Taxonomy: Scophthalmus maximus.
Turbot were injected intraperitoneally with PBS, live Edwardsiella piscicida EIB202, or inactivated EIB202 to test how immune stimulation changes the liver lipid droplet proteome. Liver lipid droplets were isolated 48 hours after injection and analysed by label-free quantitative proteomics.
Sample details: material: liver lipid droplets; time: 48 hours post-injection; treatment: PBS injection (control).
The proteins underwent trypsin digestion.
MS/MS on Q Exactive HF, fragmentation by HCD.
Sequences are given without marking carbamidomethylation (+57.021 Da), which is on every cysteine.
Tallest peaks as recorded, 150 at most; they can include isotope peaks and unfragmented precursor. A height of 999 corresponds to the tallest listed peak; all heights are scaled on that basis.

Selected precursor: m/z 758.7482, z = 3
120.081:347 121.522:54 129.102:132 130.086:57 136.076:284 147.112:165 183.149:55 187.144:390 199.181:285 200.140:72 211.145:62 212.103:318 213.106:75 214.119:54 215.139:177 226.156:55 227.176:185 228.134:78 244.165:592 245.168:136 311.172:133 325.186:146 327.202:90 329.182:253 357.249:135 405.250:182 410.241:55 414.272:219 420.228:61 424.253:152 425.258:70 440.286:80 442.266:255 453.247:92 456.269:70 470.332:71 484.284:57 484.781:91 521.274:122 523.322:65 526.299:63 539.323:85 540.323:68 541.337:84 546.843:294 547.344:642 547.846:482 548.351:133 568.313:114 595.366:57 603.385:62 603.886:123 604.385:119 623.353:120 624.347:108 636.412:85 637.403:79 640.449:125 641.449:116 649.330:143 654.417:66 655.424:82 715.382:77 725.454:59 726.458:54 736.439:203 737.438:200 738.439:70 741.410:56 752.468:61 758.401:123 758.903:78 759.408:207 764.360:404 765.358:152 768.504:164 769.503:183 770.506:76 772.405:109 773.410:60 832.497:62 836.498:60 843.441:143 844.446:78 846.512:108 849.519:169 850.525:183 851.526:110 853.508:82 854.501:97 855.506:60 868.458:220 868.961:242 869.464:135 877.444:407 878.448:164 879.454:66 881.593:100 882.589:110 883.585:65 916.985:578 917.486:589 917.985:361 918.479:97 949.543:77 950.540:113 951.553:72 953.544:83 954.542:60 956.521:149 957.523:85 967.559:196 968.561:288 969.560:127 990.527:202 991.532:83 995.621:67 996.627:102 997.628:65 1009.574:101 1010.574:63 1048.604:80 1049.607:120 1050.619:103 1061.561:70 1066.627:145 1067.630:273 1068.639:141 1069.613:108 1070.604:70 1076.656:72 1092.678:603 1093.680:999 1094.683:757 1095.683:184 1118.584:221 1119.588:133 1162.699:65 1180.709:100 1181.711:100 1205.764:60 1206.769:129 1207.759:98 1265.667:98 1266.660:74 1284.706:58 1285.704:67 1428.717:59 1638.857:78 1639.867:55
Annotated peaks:
* 147.112 = y1 +K
* 420.228 = y3 +CL
* 521.274 = y4 +T
* 649.330 = y5 +Q
* 764.360 = y6 +D
* 877.444 = y7 +I
* 990.527 = y8 +L
* 1061.561 = y9 +A
* 1118.584 = y10 +G
* 1265.667 = y11 +F
* 1428.717 = y12 +Y
* 1638.857 = y14 +PI
* 868.458 = y15²⁺ +P
* 916.985 = y16²⁺ +P
* 215.139 = b2 +TL
* 329.182 = b4 +GG
* 442.266 = b5 +I
* 539.323 = b6 +P
* 846.512 = b9 +PPI
* 1009.574 = b10 +Y
* 1284.706 = b13 +FGA
* 129.102 = y1-H2O
* 130.086 = y1-NH3
* 311.172 = b4-H2O
* 424.253 = b5-H2O
* 187.144 = a2
* 244.165 = a3
* 414.272 = a5
* 228.134 = int(LGG)
* 325.186 = int(GGIP)
* 405.250 = int(IPPP)
* 568.313 = int(PPPIY)
* 715.382 = int(PPPIYF)
* 120.081 = imm. F
* 136.076 = imm. Y
* 245.168 = a3 13C
* 425.258 = b5-H2O 13C
* 765.358 = y6 13C
* 868.961 = y15²⁺ 13C
* 869.464 = y15²⁺ 13C2
* 878.448 = y7 13C
* 879.454 = y7 13C2
* 917.486 = y16²⁺ 13C
* 917.985 = y16²⁺ 13C2
* 918.479 = y16²⁺ 13C3
* 991.532 = y8 13C
* 1010.574 = b10 13C
* 1119.588 = y10 13C
* 1266.660 = y11 13C
* 1285.704 = b13 13C
* 1639.867 = y14 13C
Candidate: TLGGIPPPIYFGALIDQTCLK (99%)
Modified residues: only the fixed ones
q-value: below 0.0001
Stretches of unproven order: T1-L2, P8-I9, C19-L20
Probable second peptide in the scan: LLGGVTIAQGGVLPNIQAVLLPK (3+, m/z 757.80): b2 227.176, y3 357.249, b5 440.286, y4 470.332, b6 541.337, b7 654.417, b8 725.454, b9 853.508, b11 967.559, y9 995.621, b12 1066.627, y10 1092.678, y11 1205.764